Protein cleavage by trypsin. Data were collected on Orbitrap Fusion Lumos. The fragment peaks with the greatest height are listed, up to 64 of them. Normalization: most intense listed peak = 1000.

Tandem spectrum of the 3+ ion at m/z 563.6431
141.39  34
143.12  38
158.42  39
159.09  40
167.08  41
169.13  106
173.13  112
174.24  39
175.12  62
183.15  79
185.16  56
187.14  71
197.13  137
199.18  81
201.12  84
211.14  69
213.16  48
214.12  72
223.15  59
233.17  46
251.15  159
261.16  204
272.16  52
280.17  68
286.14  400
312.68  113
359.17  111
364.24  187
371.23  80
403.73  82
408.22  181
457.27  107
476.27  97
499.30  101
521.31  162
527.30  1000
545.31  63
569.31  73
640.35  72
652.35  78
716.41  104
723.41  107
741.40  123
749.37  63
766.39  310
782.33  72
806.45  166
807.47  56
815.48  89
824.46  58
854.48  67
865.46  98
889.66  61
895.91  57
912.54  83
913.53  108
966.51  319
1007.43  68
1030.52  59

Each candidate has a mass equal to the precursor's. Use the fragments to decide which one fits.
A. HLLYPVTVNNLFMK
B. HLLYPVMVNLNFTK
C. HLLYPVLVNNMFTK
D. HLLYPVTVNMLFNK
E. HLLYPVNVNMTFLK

Which one? D, HLLYPVTVNMLFNK.

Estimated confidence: 0.99
Matched peaks:
| m/z | ion |
|---|---|
| 169.13 | internal PV-CO |
| 173.13 | internal VT-CO |
| 197.13 | internal PV |
| 201.12 | internal VT |
| 214.12 | internal VN |
| 223.15 | a2 |
| 251.15 | b2 |
| 261.16 | y2 |
| 312.68 | b5 2+ |
| 359.17 | internal NML |
| 364.24 | b3 |
| 403.73 | b7-H2O 2+ |
| 408.22 | y3 |
| 499.30 | a4 |
| 521.31 | y4 |
| 527.30 | b4 |
| 652.35 | y5 |
| 749.37 | y6-NH3 |
| 766.39 | y6 |
| 806.45 | b7-H2O |
| 824.46 | b7 |
| 865.46 | y7 |
| 966.51 | y8 |